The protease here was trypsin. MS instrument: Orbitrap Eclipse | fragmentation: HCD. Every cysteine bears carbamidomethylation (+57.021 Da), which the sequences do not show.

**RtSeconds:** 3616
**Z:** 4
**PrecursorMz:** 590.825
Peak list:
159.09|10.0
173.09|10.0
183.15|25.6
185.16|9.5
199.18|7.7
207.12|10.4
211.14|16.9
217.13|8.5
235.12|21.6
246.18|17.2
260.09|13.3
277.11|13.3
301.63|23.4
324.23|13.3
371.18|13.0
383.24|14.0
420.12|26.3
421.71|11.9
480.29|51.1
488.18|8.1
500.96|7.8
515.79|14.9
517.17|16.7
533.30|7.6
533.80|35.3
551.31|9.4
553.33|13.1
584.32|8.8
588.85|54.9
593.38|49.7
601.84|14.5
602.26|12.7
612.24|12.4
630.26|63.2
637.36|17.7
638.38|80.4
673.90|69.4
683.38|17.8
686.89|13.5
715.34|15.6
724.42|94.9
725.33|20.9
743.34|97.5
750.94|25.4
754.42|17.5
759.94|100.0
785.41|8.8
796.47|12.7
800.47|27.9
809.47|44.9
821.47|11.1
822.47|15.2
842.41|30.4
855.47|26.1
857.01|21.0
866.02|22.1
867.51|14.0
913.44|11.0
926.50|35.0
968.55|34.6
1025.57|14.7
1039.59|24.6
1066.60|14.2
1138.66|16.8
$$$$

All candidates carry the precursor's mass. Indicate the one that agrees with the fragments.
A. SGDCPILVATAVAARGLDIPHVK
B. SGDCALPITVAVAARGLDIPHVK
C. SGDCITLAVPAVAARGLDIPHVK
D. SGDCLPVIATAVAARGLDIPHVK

A
b and y ions that find a matching peak: 19 for A, 10 for B, 10 for C and 16 for D.

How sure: very strong
Peak annotations:
246.18: y(2)
383.24: y(3)
480.29: y(4)
593.38: y(5)
553.33: y(10)^2
588.85: y(11)^2
638.38: y(12)^2
673.90: y(13)^2
724.42: y(14)^2
759.94: y(15)^2
809.47: y(16)^2
866.02: y(17)^2
260.09: b(3)
420.12: b(4)
517.17: b(5)
630.26: b(6)
743.34: b(7)
842.41: b(8)
913.44: b(9)
750.94: y(15)-18^2
800.47: y(16)-18^2
857.01: y(17)-18^2
612.24: b(6)-18
725.33: b(7)-18
602.26: a(6)
715.34: a(7)
173.09: AT internal
183.15: PI-28 internal
207.12: PH-28 internal
211.14: PI internal
235.12: PH internal
324.23: PIL internal
371.18: CPI internal